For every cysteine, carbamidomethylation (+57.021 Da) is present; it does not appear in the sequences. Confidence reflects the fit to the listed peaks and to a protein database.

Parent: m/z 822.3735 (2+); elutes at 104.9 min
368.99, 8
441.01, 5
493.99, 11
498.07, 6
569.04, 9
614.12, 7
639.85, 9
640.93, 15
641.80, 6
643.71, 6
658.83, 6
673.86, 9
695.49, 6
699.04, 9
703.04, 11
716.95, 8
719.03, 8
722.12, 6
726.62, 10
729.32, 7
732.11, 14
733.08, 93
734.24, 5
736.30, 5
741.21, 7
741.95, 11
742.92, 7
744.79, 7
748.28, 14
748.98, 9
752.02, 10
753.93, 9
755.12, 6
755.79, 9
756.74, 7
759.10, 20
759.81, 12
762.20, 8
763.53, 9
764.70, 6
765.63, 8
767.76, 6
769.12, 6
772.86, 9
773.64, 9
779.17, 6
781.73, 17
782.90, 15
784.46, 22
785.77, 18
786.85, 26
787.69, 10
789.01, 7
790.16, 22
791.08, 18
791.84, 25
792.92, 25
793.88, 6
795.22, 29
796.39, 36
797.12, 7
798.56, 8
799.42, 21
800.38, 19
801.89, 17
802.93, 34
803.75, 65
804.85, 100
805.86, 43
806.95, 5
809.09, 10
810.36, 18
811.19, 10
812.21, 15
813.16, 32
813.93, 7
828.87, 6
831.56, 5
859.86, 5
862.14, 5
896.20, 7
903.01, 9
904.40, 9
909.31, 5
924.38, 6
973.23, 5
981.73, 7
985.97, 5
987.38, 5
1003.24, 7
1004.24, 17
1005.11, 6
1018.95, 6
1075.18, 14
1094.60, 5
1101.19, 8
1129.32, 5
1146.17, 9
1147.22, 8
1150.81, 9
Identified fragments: 673.86 is y12 2+, 498.07 is b4, 569.04 is b5 +A, 741.21 is b7 +AT, 813.16 is precursor-H2O 2+
Likeliest peptide: [-17.0265]-QWAEAATDFFEAFK, probable
Modified residues: cyclisation to pyroglutamate on the N-terminus
Chemical formula: C79H102N16O23
Calculated monoisotopic mass: 1642.7304 Da
Precursor error: +1.3 ppm
Share of listed intensity explained: 5%
Backbone bonds with an ion: 4 of 13
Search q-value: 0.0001
Order taken from the database: Q1-W2, A3-E4, A6-T7, D8-K14

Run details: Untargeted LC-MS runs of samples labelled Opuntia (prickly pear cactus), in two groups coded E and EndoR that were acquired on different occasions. Protease: trypsin. Tandem mass spectra were obtained by CID. Fragments were measured at unit resolution, so match them within 0.5 m/z.